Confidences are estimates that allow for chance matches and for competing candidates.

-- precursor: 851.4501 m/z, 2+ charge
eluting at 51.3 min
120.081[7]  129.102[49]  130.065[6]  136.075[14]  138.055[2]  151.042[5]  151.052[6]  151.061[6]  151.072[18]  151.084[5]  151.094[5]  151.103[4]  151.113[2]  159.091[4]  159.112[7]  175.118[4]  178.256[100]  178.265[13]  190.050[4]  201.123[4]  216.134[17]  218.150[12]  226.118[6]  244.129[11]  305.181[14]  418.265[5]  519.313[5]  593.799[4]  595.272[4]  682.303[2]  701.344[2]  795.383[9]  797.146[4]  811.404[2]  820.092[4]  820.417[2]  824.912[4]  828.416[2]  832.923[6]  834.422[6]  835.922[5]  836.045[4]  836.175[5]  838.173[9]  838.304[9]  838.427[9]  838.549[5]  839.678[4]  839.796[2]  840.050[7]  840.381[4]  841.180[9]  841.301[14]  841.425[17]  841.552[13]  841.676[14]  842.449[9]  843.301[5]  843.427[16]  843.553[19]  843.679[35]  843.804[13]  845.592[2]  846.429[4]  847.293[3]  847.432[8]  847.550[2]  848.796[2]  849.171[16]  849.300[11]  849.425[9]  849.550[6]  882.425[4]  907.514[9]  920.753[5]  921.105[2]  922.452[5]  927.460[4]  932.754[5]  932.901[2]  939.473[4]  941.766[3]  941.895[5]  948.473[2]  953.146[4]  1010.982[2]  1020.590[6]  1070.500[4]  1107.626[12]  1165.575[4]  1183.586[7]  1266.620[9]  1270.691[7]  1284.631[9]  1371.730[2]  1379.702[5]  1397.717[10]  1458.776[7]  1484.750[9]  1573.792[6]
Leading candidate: KDSTYSLSSTLTLSKA - 0.99
Formula: C73H124N18O28
Precursor mass error: +1.4 ppm
Bonds covered: 13 of 15
Measured neutral mass: 1700.886 Da
Residues whose order the peaks leave open: S9-T10, K15-A16
Annotated peaks: y_2+ 218.150; y_3+ 305.181; y_4+ 418.265; y_5+ 519.313; y_9+ 907.514; y_10+ 1020.590; y_11+ 1107.626; y_12+ 1270.691; y_13+ 1371.730; y_14+ 1458.776; y_15+ 1573.792; b_2+ 244.129; b_5+ 595.272; b_6+ 682.303; b_7+ 795.383; b_8+ 882.425; b_10+ 1070.500; b_11+ 1183.586; b_12+ 1284.631; b_13+ 1397.717; b_14+ 1484.750; y_2-NH3+ 201.123; b_2-H2O+ 226.118; b_11-H2O+ 1165.575; b_12-H2O+ 1266.620; b_13-H2O+ 1379.702; a_2+ 216.134; precursor-H2O++ 842.449; imm Y 136.075

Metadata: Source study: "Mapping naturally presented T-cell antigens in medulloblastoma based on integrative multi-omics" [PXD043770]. Sample source (organism): Homo sapiens. Experimental condition: material: brain tumor tissue; clinical group: medulloblastoma; extract: HLA class II immunoprecipitation (Tü39 and L243). Protease: none. Fragment spectra were generated by HCD and measured on Orbitrap Fusion Lumos.